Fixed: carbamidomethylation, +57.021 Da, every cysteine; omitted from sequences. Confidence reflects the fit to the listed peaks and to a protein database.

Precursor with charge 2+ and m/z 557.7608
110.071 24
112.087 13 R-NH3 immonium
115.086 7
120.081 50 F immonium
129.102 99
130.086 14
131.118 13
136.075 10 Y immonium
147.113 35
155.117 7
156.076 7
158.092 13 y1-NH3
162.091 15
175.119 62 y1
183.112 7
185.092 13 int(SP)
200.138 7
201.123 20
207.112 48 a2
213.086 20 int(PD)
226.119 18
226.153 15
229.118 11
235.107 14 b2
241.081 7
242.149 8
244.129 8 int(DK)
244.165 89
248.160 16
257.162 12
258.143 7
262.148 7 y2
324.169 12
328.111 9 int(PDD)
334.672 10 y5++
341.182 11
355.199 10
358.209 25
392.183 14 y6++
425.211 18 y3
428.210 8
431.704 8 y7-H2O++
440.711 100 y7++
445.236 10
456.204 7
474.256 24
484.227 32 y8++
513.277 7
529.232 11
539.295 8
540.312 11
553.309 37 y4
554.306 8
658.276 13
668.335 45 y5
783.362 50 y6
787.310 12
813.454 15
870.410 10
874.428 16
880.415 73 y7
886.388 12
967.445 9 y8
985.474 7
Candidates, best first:
1) FSPDDKYSR (99%)
Modified residues: none; Precursor mass error: -1.8 ppm; Matched intensity: 50%; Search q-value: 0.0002; From protein: H/ACA ribonucleoprotein complex subunit 3 (Nop10, Q9CQS2); Residues: 35-43; Taxon: Mus musculus; Precursor neutral mass: 1113.507 Da; Residues the ladder does not order: none

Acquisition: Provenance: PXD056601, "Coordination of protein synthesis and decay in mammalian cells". The origin of the sample is Mus musculus. The proteins were cleaved with trypsin. Instrument: Orbitrap Exploris 480, HCD.